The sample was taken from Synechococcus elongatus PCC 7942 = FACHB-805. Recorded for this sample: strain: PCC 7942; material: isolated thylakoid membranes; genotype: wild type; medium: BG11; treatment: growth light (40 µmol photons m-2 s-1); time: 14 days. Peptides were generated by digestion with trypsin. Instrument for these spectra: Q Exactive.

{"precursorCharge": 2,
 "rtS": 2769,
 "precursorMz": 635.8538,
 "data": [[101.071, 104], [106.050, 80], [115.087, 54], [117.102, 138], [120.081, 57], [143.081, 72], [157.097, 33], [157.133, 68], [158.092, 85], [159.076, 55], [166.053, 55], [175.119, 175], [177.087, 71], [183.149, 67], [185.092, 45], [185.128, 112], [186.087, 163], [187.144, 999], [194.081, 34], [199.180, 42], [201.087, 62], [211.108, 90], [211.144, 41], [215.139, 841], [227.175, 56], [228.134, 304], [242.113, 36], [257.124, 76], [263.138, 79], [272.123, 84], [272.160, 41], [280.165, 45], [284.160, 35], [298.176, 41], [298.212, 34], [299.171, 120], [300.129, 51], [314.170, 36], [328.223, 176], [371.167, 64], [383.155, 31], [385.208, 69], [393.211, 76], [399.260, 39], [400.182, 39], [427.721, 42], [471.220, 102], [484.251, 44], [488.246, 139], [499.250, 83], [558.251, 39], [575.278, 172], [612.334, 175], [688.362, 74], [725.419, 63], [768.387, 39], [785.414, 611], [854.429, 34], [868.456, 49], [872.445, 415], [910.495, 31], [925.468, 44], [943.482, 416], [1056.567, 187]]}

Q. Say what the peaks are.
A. 175.119 -> y1 +R | 488.246 -> y4 +PSE | 575.278 -> y5 +S | 688.362 -> y6 +L | 785.414 -> y7 +P | 393.211 -> y7²⁺ | 872.445 -> y8 +S | 943.482 -> y9 +A | 1056.567 -> y10 +L | 215.139 -> b2 +TL | 328.223 -> b3 +L | 399.260 -> b4 +A | 158.092 -> y1-NH3 | 471.220 -> y4-NH3 | 558.251 -> y5-NH3 | 768.387 -> y7-NH3 | 854.429 -> y8-H2O | 427.721 -> y8-H2O²⁺ | 925.468 -> y9-H2O | 187.144 -> a2 | 157.097 -> int. SP-CO | 157.133 -> int. LA-CO | 159.076 -> int. AS | 183.149 -> int. PL-CO | 185.092 -> int. SP | 185.128 -> int. LA | 199.180 -> int. LL-CO | 211.144 -> int. PL | 227.175 -> int. LL | 272.123 -> int. SPS | 272.160 -> int. LAS | 280.165 -> int. SPL-H2O | 298.176 -> int. SPL | 298.212 -> int. LLA | 385.208 -> int. SPLS

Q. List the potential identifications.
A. TLLASPLSPSER
How sure: confident
Other candidates: none close

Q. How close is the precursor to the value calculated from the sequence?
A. Error in ppm: +0.1 (calculated m/z 635.8537).

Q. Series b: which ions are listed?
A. b2, b3 and b4.

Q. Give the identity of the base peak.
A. Ion a2 is the peak at m/z 187.144: the first 2 residues (TL), charge 1+, minus CO.